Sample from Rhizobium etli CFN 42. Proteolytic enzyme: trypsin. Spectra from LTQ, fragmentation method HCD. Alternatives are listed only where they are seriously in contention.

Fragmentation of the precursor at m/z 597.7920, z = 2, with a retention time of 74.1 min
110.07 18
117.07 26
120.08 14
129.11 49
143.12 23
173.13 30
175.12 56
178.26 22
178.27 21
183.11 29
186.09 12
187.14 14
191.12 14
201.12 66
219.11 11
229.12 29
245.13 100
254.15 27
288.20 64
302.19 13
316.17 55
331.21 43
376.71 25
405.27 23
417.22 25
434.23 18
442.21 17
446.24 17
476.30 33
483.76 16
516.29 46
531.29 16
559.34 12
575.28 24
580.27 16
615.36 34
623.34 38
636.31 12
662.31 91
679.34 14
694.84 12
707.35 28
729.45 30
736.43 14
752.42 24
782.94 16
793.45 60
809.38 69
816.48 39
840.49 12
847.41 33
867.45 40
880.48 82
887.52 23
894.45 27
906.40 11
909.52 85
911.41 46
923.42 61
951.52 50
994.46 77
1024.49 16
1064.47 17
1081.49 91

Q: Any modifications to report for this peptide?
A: No, none to report.

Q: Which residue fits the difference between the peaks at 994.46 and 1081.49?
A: With a residue mass of 87.03, serine (S) matches the gap of 87.03.

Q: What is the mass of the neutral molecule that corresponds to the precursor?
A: Evaluating 2 × (m/z − 1.00728) gives 1193.569 Da.

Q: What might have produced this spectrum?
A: ISANFSEDGVR
Certainty: confident, 99%
Competing matches: none close

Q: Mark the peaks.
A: {"120.08": "F immonium", "173.13": "a2", "175.12": "y1", "183.11": "b2-H2O", "201.12": "b2", "254.15": "b3-H2O", "331.21": "y3", "446.24": "y4", "575.28": "y5", "662.31": "y6", "809.38": "y7", "906.40": "y8-NH3", "923.42": "y8", "994.46": "y9", "1064.47": "y10-NH3", "1081.49": "y10"}

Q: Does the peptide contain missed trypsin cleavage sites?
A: None were missed.